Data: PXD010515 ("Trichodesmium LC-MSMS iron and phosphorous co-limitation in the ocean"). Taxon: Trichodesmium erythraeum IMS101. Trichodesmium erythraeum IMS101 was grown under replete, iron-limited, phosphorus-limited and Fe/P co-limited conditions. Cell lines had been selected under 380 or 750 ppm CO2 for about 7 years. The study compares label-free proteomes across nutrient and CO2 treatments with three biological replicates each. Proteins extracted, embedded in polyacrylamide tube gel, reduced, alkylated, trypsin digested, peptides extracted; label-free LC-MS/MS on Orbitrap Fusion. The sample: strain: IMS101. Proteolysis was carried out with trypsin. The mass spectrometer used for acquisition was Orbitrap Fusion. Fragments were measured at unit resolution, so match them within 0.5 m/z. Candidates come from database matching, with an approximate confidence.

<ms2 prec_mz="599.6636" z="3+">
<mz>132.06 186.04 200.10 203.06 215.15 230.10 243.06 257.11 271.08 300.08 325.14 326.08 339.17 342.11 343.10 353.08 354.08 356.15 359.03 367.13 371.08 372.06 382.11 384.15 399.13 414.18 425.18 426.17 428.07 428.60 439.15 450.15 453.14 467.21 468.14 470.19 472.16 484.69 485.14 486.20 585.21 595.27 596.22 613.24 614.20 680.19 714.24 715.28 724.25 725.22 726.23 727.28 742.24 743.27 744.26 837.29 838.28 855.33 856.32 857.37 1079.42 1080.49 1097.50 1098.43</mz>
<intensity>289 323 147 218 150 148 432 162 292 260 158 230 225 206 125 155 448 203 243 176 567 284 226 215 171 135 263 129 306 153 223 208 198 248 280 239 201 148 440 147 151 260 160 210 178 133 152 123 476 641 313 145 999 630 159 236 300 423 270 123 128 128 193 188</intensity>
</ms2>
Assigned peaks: 132.06 y1 +L, 203.06 y2 +A, 200.10 b2 +QA, 271.08 b3 +A, 384.15 b4 +I, 485.14 b5 +T, 613.24 b6 +Q, 742.24 b7 +E, 855.33 b8 +I, 484.69 b9++ +L, 1097.50 b10 +E, 300.08 y3-NH3, 371.08 y4-NH3, 367.13 b4-NH3, 467.21 b5-H2O, 468.14 b5-NH3, 595.27 b6-H2O, 724.25 b7-H2O, 725.22 b7-NH3, 838.28 b8-NH3, 1079.42 b10-H2O, 243.06 a3, 356.15 a4, 585.21 a6, 714.24 a7, 428.07 y5-NH3 or b8++, 486.20 b5 M+1, 726.23 b7-NH3 M+1, 743.27 b7 M+1, 856.32 b8 M+1
Proposed peptides:
1. QAAITQEILEVVGGANAL: 0.99
Molecular formula: C78H133N21O27
Calculated monoisotopic mass: 1795.9680 Da
Explained intensity: 59%
From protein: ATP synthase gamma chain (atpG, Q112Z7)
Position in protein: 297-314
Protein's organism: Trichodesmium erythraeum
Precursor neutral mass: 1795.969 Da
Residues the ladder does not order: Q1-A2, V11-N16